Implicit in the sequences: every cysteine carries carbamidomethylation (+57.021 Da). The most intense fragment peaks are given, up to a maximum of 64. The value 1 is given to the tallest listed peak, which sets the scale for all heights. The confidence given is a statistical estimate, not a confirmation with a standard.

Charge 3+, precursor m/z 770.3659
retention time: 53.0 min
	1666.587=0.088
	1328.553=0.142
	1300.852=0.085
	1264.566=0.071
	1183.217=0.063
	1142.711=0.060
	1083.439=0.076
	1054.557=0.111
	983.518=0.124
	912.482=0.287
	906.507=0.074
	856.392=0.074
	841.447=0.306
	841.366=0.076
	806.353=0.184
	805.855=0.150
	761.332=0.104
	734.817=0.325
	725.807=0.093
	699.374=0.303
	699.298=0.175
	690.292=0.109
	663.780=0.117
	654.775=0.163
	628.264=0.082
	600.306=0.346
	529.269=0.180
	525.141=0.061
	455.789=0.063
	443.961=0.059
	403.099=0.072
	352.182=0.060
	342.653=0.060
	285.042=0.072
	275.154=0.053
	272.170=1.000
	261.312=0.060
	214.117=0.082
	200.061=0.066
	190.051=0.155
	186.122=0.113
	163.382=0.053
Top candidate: [Acetyl]-M[Oxidation]EPSHKDAETAAAAAAVAAADPR
Certainty: 90%
Mods: acetylation on the N-terminus and oxidation on M1 | Elemental formula: C95H153N29O36S | Calculated monoisotopic mass: 2308.0754 Da | Error: +0.2 ppm | Protein's organism: Homo sapiens
Peak identities: 272.170 is y2, 600.306 is y6, 734.817 is b14²⁺, 841.447 is y9, 699.374 is y7, 912.482 is y10, 806.353 is b16²⁺ M+1, 529.269 is y5, 699.298 is b13²⁺, 654.775 is b12-H2O²⁺, 190.051 is b1, 805.855 is b16²⁺, 983.518 is y11, 663.780 is b12²⁺, 1054.557 is y12, 690.292 is b13-H2O²⁺, 761.332 is b15-H2O²⁺, 725.807 is b14-H2O²⁺, 628.264 is b11²⁺, 214.117 is internal-AAA, 1083.439 is b9

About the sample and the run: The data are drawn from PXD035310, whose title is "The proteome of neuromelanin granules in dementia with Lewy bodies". The material is from Homo sapiens. Laser microdissected neuromelanin granules or surrounding substantia nigra tissue; formic acid, sonication, DTT/iodoacetamide, trypsin digestion; nano LC C18 105 min gradient on Orbitrap Fusion Lumos, DDA with HCD or PRM; label-free quantification. Digested with trypsin. Fragment spectra were generated by HCD and measured on Orbitrap Fusion Lumos.